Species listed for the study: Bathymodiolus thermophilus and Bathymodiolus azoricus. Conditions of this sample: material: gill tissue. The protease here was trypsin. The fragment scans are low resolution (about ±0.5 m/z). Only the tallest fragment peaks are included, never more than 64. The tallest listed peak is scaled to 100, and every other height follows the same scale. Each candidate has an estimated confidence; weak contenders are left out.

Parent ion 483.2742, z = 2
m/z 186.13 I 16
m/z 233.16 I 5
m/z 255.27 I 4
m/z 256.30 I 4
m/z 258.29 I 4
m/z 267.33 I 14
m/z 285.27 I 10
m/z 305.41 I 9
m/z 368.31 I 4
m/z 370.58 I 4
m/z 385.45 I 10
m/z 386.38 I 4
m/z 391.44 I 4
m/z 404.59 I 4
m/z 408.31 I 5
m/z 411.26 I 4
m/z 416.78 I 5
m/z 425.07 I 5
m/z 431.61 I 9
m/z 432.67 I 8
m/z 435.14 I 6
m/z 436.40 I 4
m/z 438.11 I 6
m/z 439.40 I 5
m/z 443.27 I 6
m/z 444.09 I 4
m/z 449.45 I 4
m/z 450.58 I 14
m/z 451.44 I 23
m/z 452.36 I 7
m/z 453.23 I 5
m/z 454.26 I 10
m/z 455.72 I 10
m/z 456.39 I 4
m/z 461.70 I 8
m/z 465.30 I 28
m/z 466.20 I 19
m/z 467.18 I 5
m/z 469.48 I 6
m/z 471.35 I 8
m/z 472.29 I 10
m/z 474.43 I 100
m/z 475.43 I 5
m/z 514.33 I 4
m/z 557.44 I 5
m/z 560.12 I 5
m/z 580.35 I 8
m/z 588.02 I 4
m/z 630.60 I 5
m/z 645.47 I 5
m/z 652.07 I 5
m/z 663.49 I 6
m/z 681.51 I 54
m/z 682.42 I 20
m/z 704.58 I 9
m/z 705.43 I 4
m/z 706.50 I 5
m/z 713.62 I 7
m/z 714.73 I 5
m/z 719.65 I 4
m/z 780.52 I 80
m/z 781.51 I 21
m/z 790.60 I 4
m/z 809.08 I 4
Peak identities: 305.41 = y3, 580.35 = y5, 681.51 = y6, 780.52 = y7, 186.13 = b2, 285.27 = b3, 514.33 = b5, 663.49 = y6-H2O, 267.33 = b3-H2O, 368.31 = b4-H2O, 474.43 = precursor-H2O++, 682.42 = y6 M+1, 781.51 = y7 M+1
Candidate: GKVTQFGTK (0.99)
PTMs: none
Chemical formula: C43H72N12O13
Calculated mass: 964.5342 Da
Error: -0.3 ppm
Explained intensity: 50%
Residues whose order the peaks leave open: G1-K2, G7-K9